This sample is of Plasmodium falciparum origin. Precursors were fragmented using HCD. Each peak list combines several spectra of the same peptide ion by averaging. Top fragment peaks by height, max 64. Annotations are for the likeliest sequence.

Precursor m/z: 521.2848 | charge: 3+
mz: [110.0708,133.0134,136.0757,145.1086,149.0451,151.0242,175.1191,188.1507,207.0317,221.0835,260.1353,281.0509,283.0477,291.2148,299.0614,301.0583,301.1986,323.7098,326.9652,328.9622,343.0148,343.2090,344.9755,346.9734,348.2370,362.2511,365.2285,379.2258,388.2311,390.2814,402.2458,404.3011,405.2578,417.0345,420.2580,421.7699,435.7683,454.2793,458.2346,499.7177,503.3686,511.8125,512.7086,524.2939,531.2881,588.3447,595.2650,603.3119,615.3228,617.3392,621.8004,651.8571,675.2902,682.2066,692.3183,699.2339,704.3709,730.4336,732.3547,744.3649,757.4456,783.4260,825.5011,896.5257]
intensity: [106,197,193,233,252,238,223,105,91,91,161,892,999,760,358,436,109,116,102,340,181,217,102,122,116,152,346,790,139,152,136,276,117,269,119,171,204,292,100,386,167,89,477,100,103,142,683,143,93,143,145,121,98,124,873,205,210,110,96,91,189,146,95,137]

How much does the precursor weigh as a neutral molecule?
The neutral mass is 1560.833 Da, from (m/z − 1.00728) × 3.

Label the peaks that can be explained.
Imm-Y (136.0757), intact tag (145.1086), y1 (175.1191), b1 (260.1353), b4++ (379.2258), b5++ (435.7683), y4 (595.2650), y9++ (651.8571), y5-NH3 (675.2902), y5 (692.3183), b4 (757.4456)

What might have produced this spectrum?
[+144.1021]-DK[+144.1021]PQLPPYC[+57.0215]R (99%)

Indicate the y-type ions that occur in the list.
y1, y4, y5 and y9.